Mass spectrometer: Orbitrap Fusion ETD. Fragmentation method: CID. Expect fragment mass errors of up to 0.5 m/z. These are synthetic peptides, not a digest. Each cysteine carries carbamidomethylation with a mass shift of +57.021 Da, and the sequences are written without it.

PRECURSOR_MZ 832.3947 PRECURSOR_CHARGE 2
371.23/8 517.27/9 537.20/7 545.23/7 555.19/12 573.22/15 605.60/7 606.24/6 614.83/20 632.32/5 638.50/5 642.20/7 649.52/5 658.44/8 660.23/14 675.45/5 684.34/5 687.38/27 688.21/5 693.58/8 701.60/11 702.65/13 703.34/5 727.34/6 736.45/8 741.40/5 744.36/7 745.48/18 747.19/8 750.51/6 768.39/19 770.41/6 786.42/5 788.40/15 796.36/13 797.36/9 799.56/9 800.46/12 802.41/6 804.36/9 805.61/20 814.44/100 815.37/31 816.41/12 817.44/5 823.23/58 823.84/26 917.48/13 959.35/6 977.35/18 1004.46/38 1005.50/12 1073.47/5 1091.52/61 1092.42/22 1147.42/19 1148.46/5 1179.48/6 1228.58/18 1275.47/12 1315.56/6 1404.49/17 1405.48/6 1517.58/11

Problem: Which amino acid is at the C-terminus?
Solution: Lysine, symbol K.

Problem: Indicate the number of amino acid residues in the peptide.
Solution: 16 residues in total.

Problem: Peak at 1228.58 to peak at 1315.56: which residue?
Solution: The observed gap, 86.98, agrees with the residue mass of serine (S), 87.03.

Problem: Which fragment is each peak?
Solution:
ion	m/z
y3-H2O	371.23
y4	517.27
y10-H2O^2	537.20
a6	545.23
b6-H2O	555.19
b6	573.22
y11^2	614.83
a7	632.32
b7-H2O	642.20
y12^2	658.44
b7	660.23
y6	687.38
y6 13C	688.21
y14-H2O^2	736.45
y14^2	745.48
b8	747.19
y7	816.41
y7 13C	817.44
precursor-H2O^2	823.23
y8	917.48
b10-H2O	959.35
b10	977.35
y9	1004.46
y9 13C	1005.50
y10-H2O	1073.47
y10	1091.52
y10 13C	1092.42
b12	1147.42
b12 13C	1148.46
y11	1228.58
b13	1275.47
y12	1315.56
b14	1404.49
b14 13C	1405.48
b15	1517.58

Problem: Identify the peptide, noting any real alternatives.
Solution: SSSSSHSSTEGLQELK (high, 99%)

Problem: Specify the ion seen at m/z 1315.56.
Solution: It is y12 at m/z 1315.56: the last 12 residues (SHSSTEGLQELK), charge 1+.

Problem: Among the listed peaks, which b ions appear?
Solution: b6, b7, b8, b10, b12, b13, b14 and b15.

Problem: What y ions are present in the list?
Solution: y4, y6, y7, y8, y9, y10, y11, y12 and y14.